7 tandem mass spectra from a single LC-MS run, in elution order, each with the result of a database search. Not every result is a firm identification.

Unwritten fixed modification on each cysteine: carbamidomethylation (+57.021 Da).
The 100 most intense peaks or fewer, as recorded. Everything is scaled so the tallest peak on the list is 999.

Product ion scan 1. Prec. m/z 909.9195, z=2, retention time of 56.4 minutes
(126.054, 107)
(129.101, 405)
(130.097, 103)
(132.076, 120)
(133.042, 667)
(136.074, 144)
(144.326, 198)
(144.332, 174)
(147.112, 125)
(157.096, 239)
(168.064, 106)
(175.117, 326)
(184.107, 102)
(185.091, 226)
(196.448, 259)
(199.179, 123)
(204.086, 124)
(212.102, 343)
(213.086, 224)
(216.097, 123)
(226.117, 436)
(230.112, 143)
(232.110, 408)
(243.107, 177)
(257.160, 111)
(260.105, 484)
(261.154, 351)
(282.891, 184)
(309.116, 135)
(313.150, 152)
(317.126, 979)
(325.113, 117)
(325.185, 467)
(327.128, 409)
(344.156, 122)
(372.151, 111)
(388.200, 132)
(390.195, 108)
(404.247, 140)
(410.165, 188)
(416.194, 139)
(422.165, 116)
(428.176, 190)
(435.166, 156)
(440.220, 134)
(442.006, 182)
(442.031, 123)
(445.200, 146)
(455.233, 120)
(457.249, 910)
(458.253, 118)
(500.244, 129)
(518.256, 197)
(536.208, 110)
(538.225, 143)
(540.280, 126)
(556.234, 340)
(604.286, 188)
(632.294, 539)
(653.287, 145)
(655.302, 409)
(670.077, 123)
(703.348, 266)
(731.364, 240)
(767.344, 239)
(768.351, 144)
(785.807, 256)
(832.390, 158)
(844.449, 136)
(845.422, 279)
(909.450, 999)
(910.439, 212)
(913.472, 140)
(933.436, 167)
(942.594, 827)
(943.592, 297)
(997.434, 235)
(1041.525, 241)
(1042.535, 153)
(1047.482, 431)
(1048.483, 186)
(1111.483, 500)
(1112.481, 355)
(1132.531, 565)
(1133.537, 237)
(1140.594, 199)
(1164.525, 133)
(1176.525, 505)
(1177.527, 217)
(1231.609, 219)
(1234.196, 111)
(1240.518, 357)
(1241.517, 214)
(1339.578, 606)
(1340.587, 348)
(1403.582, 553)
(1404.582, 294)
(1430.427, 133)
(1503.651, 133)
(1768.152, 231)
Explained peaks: no assignments
Best match: unassigned
Precursor neutral mass: 1817.824 Da

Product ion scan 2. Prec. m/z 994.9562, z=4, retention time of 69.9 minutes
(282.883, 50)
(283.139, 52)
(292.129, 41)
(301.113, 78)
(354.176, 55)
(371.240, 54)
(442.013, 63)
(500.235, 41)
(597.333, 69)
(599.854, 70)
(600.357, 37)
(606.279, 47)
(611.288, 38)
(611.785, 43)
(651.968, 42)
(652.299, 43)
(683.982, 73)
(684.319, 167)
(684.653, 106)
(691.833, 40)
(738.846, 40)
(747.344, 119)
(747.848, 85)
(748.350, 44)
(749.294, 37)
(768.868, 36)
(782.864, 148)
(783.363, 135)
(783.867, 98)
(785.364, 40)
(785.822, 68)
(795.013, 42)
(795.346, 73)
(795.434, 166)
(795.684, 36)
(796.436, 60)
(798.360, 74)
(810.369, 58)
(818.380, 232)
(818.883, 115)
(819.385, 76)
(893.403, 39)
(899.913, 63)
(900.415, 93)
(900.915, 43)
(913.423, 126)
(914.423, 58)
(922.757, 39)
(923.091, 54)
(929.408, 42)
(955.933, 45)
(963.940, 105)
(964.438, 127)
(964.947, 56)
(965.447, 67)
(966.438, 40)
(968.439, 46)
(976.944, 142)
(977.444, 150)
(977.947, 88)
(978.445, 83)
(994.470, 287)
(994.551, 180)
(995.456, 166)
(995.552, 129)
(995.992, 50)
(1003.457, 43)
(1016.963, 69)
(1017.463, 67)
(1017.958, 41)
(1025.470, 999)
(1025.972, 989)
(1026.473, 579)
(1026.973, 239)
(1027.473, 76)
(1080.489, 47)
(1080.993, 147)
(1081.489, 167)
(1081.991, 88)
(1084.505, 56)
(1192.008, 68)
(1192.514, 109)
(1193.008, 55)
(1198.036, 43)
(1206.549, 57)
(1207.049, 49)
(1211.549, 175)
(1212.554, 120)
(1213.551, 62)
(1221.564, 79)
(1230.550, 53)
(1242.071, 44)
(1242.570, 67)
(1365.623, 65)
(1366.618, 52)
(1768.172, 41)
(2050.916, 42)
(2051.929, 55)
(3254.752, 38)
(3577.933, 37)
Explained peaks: no assignments
Best match: unknown
Precursor neutral mass: 3975.796 Da

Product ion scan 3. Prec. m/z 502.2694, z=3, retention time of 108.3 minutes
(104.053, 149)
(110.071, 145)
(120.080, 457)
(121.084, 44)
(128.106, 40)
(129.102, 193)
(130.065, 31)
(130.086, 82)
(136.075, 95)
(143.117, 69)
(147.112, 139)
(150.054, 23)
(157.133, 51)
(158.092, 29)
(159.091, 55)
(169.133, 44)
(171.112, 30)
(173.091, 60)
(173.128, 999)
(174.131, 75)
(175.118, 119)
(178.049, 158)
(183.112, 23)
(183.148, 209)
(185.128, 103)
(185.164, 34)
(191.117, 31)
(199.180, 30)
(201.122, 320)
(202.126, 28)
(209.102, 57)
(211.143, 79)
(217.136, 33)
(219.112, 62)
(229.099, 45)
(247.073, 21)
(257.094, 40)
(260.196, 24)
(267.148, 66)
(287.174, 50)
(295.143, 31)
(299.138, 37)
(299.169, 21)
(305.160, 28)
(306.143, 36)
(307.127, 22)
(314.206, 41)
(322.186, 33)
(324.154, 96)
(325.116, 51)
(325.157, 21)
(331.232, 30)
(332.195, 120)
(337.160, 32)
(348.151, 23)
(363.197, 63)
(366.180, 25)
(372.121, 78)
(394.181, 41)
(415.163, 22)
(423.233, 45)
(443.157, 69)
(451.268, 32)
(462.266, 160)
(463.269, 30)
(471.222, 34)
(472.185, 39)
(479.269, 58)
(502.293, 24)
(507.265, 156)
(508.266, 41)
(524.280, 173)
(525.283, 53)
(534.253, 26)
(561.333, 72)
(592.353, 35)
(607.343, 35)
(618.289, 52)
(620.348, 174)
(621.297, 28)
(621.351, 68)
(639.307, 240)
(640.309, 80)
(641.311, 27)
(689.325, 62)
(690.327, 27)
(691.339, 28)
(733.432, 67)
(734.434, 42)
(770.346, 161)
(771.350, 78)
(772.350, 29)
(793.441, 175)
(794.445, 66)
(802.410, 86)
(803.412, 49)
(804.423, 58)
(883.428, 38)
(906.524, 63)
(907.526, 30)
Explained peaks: y1 +K at 147.112; y3 +IA at 331.232; y5 +TE at 561.333; b6 at 802.410; y1-H2O at 129.102; y1-NH3 at 130.086; y2-NH3 at 201.122; y3-NH3 at 314.206; immonium M at 104.053; immonium H at 110.071; immonium Y at 136.075; y2-NH3 13C at 202.126; b6 13C at 803.412
Best match: HYVM[Oxidation]VRAATEIAK
Estimated confidence: very low
Precursor neutral mass: 1503.786 Da

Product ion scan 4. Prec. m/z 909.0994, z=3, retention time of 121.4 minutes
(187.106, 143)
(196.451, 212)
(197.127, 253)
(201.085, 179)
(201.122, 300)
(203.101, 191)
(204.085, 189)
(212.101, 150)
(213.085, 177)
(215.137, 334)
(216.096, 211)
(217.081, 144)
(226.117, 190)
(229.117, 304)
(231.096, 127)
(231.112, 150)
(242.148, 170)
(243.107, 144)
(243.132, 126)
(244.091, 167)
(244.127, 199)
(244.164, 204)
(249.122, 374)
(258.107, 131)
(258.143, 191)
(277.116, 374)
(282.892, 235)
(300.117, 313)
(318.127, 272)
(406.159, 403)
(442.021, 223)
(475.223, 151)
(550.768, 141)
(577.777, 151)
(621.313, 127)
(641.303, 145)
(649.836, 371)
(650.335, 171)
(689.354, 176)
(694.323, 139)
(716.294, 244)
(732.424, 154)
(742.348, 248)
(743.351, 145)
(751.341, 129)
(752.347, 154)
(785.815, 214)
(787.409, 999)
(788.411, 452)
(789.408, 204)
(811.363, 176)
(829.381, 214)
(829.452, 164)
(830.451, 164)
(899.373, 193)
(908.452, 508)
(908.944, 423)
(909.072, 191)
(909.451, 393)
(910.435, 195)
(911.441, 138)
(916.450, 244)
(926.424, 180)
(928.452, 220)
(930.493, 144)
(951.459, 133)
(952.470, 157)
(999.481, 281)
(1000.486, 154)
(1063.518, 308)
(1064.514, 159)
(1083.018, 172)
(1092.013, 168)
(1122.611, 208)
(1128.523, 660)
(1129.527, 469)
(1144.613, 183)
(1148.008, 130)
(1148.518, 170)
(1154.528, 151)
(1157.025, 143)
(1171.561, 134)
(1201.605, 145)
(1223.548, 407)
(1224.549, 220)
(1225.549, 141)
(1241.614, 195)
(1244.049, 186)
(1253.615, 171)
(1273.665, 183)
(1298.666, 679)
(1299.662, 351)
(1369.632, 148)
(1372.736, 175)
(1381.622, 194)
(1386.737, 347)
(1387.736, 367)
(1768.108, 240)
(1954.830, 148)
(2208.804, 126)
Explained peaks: no assignments
Best match: none found
Precursor neutral mass: 2724.276 Da

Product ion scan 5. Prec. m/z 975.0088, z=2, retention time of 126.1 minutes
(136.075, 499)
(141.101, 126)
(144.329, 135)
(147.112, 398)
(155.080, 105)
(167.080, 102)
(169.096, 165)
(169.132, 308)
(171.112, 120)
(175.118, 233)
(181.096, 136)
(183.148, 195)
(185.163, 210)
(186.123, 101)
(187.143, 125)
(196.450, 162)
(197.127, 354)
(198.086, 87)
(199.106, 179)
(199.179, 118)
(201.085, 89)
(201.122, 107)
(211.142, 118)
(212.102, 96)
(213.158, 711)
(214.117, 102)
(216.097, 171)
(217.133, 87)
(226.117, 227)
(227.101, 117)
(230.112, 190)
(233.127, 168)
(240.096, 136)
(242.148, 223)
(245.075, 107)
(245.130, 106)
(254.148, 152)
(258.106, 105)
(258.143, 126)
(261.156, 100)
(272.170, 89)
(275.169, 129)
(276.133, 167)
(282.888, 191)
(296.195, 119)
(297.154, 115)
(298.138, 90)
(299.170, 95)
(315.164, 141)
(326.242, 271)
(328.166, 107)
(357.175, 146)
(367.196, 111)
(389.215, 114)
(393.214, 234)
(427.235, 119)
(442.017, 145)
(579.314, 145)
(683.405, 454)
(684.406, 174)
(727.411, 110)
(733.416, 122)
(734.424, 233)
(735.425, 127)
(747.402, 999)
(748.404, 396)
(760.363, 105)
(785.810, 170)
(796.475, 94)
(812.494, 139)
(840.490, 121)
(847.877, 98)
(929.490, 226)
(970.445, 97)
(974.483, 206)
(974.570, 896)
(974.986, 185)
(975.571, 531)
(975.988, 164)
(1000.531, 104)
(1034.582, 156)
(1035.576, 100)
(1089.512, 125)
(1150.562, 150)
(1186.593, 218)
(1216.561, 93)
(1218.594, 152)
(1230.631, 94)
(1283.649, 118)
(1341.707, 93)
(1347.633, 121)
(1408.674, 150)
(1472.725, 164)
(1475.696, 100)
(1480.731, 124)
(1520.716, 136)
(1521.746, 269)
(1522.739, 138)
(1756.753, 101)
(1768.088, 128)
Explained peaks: no assignments
Best match: unassigned
Precursor neutral mass: 1948.003 Da

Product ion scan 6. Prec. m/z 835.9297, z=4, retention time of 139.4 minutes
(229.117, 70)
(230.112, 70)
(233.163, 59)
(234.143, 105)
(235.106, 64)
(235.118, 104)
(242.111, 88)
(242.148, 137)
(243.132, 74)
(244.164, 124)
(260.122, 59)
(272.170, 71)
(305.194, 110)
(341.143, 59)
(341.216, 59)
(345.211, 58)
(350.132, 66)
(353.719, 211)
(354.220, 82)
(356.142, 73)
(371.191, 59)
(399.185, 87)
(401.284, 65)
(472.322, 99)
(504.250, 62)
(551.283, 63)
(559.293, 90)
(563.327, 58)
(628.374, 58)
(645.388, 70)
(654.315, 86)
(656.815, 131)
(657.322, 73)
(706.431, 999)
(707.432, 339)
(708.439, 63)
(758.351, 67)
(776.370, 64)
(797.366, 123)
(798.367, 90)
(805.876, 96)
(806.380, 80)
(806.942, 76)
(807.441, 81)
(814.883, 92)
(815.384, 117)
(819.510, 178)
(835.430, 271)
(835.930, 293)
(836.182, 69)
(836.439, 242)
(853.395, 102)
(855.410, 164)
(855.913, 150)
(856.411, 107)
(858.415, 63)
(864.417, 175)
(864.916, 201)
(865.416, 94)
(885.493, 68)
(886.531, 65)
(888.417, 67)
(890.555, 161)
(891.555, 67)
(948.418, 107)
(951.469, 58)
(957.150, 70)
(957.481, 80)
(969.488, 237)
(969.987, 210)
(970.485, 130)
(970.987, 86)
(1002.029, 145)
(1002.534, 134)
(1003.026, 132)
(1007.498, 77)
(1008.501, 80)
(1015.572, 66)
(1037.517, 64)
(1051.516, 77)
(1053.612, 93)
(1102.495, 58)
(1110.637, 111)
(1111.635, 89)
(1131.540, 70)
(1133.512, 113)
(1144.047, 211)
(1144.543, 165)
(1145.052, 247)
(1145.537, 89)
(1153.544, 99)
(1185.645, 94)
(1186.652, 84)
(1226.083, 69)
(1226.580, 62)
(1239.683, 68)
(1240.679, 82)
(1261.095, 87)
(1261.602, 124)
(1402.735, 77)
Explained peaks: no assignments
Best match: unknown
Precursor neutral mass: 3339.690 Da

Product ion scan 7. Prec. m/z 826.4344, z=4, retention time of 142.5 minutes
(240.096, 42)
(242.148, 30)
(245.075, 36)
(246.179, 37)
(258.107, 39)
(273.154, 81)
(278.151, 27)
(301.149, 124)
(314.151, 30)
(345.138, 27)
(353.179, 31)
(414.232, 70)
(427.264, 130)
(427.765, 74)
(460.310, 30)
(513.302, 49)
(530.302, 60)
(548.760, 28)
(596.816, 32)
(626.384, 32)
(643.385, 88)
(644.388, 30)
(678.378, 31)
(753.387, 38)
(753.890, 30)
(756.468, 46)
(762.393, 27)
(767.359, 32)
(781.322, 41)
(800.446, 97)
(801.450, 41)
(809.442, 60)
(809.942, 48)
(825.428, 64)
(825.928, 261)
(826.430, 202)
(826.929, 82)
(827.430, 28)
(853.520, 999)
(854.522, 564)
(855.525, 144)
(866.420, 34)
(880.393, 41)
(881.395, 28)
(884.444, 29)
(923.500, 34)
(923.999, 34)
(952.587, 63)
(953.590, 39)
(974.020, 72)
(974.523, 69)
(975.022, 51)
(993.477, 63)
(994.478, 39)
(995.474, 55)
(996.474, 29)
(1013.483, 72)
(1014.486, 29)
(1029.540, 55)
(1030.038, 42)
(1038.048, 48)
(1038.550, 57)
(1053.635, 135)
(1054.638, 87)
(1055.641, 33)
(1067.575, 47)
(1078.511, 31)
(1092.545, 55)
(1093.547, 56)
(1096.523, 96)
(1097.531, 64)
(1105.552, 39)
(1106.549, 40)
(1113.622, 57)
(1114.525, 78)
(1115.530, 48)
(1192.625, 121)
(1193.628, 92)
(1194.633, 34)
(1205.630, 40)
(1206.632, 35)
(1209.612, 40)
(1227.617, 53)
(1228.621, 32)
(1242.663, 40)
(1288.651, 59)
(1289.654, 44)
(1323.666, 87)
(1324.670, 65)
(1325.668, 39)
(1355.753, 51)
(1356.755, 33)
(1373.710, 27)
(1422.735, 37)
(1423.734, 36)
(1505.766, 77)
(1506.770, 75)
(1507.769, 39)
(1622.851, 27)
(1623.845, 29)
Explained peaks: no assignments
Best match: no confident match
Precursor neutral mass: 3301.708 Da

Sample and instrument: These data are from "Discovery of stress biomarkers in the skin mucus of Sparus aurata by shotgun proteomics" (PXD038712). The sample was sourced from Sparus aurata. Skin mucus diluted, solubilised with DTT/EDTA buffer, cleaned up with a 2D clean-up kit, SP3 preparation, trypsin/LysC digestion; nanoLC C18 (50 cm) on Q Exactive, positive DDA top-10 HCD. Cleavage enzyme: trypsin. MS used: Q Exactive.